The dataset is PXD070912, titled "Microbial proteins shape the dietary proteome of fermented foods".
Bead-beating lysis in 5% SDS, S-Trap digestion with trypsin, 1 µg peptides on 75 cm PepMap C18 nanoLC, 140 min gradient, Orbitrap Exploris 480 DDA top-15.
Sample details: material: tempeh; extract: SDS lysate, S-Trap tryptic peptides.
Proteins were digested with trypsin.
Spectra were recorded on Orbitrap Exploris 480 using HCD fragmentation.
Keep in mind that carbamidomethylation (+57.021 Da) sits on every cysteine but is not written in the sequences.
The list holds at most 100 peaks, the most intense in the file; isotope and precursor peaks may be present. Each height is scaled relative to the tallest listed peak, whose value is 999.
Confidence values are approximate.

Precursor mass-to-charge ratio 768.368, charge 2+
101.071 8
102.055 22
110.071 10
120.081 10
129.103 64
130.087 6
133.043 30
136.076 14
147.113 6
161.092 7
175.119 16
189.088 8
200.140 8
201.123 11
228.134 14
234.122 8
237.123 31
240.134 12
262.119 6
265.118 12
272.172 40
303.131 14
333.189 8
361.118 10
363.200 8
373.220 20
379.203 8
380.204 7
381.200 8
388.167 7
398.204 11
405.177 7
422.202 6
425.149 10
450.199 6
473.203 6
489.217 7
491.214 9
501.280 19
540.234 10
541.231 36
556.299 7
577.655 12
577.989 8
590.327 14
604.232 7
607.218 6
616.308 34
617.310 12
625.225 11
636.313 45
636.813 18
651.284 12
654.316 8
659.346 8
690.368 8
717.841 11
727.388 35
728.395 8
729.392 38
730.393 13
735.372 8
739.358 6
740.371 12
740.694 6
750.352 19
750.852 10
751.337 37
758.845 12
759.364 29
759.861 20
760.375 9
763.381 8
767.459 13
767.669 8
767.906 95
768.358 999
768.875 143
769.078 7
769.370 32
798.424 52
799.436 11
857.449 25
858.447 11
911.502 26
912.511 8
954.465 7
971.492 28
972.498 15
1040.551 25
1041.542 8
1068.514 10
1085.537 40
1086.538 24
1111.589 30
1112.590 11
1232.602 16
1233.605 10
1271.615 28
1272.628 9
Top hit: TYCAEIAHNISTR
How sure: 0.99
Modifications: only the fixed ones
Theoretical neutral mass: 1534.7198 Da
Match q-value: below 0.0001
Precursor neutral mass: 1534.721 Da
Marked peaks: y7 798.424 | y11++ 636.313 | y6 727.388 | a2 237.123 | y10 1111.589 | imm. C(cam) 133.043 | precursor-H2O++ 759.364 | y11 1271.615 | y8 911.502 | y9 1040.551 | imm. E 102.055 | precursor-H2O++ isotope 759.861 | y11++ isotope 636.813 | y1 175.119 | imm. Y 136.076 | y5 590.327 | b2 265.118 | y12++ 717.841 | b5 625.225 | y10 isotope 1112.590 | b3 425.149 | internal CAE 361.118 | imm. H 110.071 | y11 isotope 1272.628 | y3 363.200 | y8 isotope 912.511 | y6 isotope 728.395 | y10++ 556.299 | b5-H2O 607.218